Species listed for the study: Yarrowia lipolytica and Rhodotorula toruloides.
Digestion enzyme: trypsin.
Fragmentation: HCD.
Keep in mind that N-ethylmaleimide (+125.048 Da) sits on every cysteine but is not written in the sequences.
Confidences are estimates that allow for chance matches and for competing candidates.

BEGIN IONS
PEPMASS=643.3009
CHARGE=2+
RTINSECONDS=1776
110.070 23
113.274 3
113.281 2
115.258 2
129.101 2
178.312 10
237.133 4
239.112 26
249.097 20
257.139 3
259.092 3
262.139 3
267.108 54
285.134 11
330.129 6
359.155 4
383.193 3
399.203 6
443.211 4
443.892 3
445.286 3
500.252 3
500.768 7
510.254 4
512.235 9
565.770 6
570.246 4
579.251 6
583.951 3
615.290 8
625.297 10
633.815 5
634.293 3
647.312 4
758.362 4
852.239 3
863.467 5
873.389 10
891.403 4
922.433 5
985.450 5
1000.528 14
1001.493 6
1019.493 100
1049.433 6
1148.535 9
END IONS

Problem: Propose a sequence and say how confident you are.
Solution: HEPFQFTHDK
Match confidence: high

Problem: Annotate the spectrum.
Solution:
y2 +DK: 262.139
y3 +H: 399.203
y4 +T: 500.252
y5 +F: 647.312
y7 +FQ: 922.433
y8 +P: 1019.493
y8(2+): 510.254
y9 +E: 1148.535
b2 +HE: 267.108
b9(2+): 570.246
y1-H2O: 129.101
y8-H2O: 1001.493
y9-H2O(2+): 565.770
b2-H2O: 249.097
a2: 239.112
precursor-H2O(2+): 634.293
int PFQFTH: 758.362
immonium H: 110.070

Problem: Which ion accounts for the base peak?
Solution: The ion y8 accounts for m/z 1019.493: the last 8 residues (PFQFTHDK), charge 1+.

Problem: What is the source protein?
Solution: Peptidase M20 dimerisation domain-containing protein (AAT19DRAFT_10210, A0A2T0A026, Rhodotorula toruloides), residues 111 to 120; number of other genes with the same peptide: 2.